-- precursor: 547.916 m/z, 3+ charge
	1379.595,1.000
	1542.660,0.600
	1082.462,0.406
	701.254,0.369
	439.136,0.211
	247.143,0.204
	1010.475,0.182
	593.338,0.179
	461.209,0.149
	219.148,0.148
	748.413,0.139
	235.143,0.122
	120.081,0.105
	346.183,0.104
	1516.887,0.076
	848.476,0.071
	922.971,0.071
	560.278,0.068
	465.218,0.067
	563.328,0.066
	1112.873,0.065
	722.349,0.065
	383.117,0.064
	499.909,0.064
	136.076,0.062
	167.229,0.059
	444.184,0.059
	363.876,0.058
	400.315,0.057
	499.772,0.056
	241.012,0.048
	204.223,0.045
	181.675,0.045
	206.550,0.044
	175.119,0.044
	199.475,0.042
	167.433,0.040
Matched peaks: 175.119 [y_1], 346.183 [y_3], 461.209 [y_4], 560.278 [y_5], 1379.595 [y_12], 1542.660 [y_13], 1082.462 [b_9], 444.184 [y_4-NH3], 235.143 [a_2], 136.076 [imm(Y)]
Match: VYVGNLPWDVDNGR + a calcium ion in place of two protons (+37.947 Da) (site open) (low, 40%)
Measured neutral mass: 1640.726 Da

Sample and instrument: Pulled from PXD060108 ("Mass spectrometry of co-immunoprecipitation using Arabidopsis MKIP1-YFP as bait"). Source organism: Arabidopsis thaliana. The sample: strain: Col-0; extract: anti-YFP co-immunoprecipitate. Digestion of the proteins employed trypsin. Which instrument? Q Exactive. Where isotope peaks gave a fragment's charge, it was converted to its singly charged m/z.